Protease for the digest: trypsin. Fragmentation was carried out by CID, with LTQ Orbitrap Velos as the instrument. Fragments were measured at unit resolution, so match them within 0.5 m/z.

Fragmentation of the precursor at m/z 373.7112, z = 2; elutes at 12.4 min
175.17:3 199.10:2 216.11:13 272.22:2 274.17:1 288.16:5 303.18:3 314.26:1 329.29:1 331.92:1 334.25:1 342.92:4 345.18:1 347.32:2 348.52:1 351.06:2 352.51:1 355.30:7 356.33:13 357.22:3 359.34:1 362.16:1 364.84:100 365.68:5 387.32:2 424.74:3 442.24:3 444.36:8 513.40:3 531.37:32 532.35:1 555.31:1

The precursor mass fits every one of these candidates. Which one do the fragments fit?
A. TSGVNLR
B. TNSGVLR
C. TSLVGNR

Answer: B

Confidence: very strong
Explained peaks: 364.84: prec-H2O 2+ | 531.37: y5 | 216.11: b2 | 444.36: y4 | 288.16: y2 | 513.40: y5-H2O | 442.24: b5-NH3 | 303.18: b3 | 175.17: y1 | 387.32: y3 | 199.10: b2-NH3 | 532.35: y5 13C